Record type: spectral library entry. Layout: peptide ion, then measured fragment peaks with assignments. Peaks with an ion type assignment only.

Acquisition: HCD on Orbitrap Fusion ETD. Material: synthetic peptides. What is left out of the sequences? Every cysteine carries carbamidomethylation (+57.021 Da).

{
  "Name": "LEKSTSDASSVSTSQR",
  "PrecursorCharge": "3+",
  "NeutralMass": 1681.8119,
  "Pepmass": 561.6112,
  "mzs": [159.112, 175.119, 187.107, 189.085, 215.138, 243.134, 381.187, 390.210, 416.706, 451.213, 491.255, 494.735, 578.289, 677.360, 746.346, 761.365, 764.389, 832.400, 851.422, 901.425, 919.433, 988.448, 1006.464],
  "intensities": [7, 3, 5, 2, 6, 7, 6, 11, 8, 6, 27, 4, 100, 21, 3, 7, 23, 8, 9, 6, 3, 16, 9],
  "assignment": ["internal SV-CO", "y(1)", "internal SV", "internal ST", "a(2)", "b(2)", "b(7)++", "y(3)", "b(8)++", "b(9)-H2O++", "y(4)", "b(10)-H2O++", "y(5)", "y(6)", "b(15)-NH3++", "b(7)", "y(7)", "b(8)", "y(8)", "b(9)-H2O", "b(9)", "b(10)-H2O", "b(10)"]
}
Confidence: confident, 99%

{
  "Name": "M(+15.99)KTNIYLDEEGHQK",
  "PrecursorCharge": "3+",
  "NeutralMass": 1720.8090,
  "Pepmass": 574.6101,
  "mzs": [102.055, 110.071, 129.102, 136.076, 147.112, 212.139, 257.159, 355.166, 421.687, 469.251, 478.228, 491.228, 553.275, 598.293, 604.310, 727.337, 767.372, 842.360, 955.448, 1118.515],
  "intensities": [8, 17, 9, 100, 21, 6, 6, 6, 7, 16, 7, 16, 18, 22, 63, 20, 39, 85, 60, 15],
  "assignment": ["E immonium", "H immonium", "y(1)-H2O", "Y immonium", "y(1)", "b(2)-CH4SO", "y(2)-H2O", "y(6)-H2O++", "y(7)++", "y(4)", "y(8)++", "b(4)", "p-CH4SO+++", "y(5)", "b(5)", "y(6)", "b(6)", "y(7)", "y(8)", "y(9)"]
}
Confidence: confident, 99%

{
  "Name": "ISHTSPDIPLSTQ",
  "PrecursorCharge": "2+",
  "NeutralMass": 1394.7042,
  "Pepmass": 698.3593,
  "mzs": [110.071, 130.049, 147.076, 183.149, 211.144, 230.114, 248.124, 280.163, 298.176, 317.146, 335.156, 338.182, 399.219, 439.232, 474.742, 508.255, 526.261, 527.278, 545.290, 738.337, 823.422, 833.414, 851.423, 1061.554],
  "intensities": [16, 16, 49, 13, 12, 6, 38, 19, 18, 6, 7, 5, 5, 19, 16, 14, 26, 13, 71, 41, 20, 23, 100, 27],
  "assignment": ["H immonium", "y(1)-NH3", "y(1)", "internal IP-CO", "internal IP", "y(2)-H2O", "y(2)", "internal PLS-H2O", "internal PLS", "y(3)-H2O", "y(3)", "b(3)", "internal PLST", "b(4)", "b(9)++", "b(5)-H2O", "b(5)", "y(5)-H2O", "y(5)", "b(7)", "a(8)", "b(8)-H2O", "b(8)", "b(10)"]
}
Confidence: confident, 99%

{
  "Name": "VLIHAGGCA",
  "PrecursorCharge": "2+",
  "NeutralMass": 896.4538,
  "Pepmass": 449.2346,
  "mzs": [110.071, 129.065, 133.043, 185.164, 209.103, 213.159, 223.155, 250.086, 251.150, 322.185, 364.232, 435.167, 534.340, 572.221, 591.359, 648.387, 685.307, 780.413, 798.391, 808.409],
  "intensities": [76, 6, 29, 100, 7, 34, 6, 7, 26, 19, 6, 15, 15, 26, 8, 33, 65, 14, 26, 15],
  "assignment": ["H immonium", "internal AG", "C(cam) immonium", "a(2)", "internal HA", "b(2)", "internal IH-CO", "y(2)", "internal IH", "internal IHA", "internal LIH", "y(5)", "b(5)", "y(6)", "b(6)", "b(7)", "y(7)", "a(8)", "y(8)", "b(8)"]
}
Confidence: confident, 99%

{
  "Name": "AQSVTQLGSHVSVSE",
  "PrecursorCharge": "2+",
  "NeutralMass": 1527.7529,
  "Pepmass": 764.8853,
  "mzs": [148.060, 159.113, 183.076, 187.108, 200.103, 235.092, 269.124, 287.135, 368.193, 381.183, 589.300, 657.316, 744.355, 801.372, 896.439, 914.458, 1025.489, 1042.521, 1143.566, 1177.595, 1195.606, 1242.644, 1329.662],
  "intensities": [19, 10, 44, 15, 100, 58, 58, 43, 33, 16, 10, 15, 10, 48, 15, 35, 17, 14, 63, 12, 13, 16, 52],
  "assignment": ["y(1)", "internal SV-CO", "b(2)-NH3", "internal SV", "b(2)", "y(2)", "b(3)-H2O", "b(3)", "b(4)-H2O", "internal GSHV", "b(12)-H2O++", "y(6)", "y(7)", "y(8)", "y(9)-H2O", "y(9)", "y(10)-NH3", "y(10)", "y(11)", "b(12)-H2O", "b(12)", "y(12)", "y(13)"]
}
Confidence: confident, 99%